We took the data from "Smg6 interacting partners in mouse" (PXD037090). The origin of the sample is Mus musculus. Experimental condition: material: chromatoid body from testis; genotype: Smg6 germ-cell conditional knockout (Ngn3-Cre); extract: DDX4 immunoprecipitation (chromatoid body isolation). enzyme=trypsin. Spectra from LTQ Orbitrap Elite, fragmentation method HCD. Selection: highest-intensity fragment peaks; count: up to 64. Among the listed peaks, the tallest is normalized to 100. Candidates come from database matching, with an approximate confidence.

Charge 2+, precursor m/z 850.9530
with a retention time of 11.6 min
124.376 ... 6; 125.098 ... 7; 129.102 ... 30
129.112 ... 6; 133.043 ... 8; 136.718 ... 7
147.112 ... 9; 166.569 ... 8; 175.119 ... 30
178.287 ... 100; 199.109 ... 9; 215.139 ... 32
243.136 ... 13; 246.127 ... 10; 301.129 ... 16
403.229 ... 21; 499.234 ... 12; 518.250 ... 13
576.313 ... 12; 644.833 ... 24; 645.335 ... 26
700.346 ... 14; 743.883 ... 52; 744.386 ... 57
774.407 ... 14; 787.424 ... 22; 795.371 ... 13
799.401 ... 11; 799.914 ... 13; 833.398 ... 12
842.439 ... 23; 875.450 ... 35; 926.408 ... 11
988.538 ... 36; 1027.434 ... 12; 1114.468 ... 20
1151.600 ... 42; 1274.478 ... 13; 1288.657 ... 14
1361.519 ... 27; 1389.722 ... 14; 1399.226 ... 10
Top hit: LTPTHYLTKQDVER [0.99]
Formula: C75H121N21O24
Cleavages seen: 9 of 13
From protein: Dolichyl-diphosphooligosaccharide--protein glycosyltransferase subunit 2 (Rpn2, Q9DBG6)
Residues: 23-36
Cleavage: one end was not made by the enzyme
Peaks accounted for: 129.112 -> R immonium, 175.119 -> y1, 199.109 -> TP internal, 215.139 -> b2, 301.129 -> HY internal, 403.229 -> y3, 518.250 -> y4, 644.833 -> y10++, 645.335 -> y10++ isotope, 743.883 -> y12++, 744.386 -> y12++ isotope, 774.407 -> y6, 842.439 -> prec-NH3++, 875.450 -> y7, 988.538 -> y8, 1151.600 -> y9, 1288.657 -> y10